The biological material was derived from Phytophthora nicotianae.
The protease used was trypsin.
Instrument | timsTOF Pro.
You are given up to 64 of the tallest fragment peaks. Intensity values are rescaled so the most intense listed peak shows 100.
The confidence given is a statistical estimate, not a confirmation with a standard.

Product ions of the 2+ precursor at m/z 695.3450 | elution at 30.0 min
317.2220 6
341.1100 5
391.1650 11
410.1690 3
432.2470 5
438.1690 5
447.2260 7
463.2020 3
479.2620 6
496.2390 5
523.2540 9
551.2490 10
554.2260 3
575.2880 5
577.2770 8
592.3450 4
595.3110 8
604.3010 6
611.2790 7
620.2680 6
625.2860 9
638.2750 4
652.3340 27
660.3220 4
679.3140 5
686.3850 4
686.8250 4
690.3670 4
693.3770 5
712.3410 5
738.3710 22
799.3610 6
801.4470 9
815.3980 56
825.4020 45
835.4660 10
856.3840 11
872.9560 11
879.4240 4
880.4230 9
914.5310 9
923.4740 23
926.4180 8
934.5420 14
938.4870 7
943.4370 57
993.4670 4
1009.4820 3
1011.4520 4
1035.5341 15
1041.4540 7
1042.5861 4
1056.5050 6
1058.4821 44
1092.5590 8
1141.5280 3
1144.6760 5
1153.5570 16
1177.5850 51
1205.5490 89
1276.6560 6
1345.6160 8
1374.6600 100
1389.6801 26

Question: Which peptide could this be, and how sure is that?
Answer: AIFDQYGYDGLK
Reliability: 0.99
Alternative assignments: none

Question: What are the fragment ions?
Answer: y3 (317.2220); int. FDQ (391.1650); y4 (432.2470); b4 (447.2260); int. FDQY (554.2260); b5 (575.2880); y5 (595.3110); y6 (652.3340); prec-NH3++ (686.8250); y7 (815.3980); y9-NH3 (1041.4540); y9 (1058.4821); y10 (1205.5490); prec (1389.6801)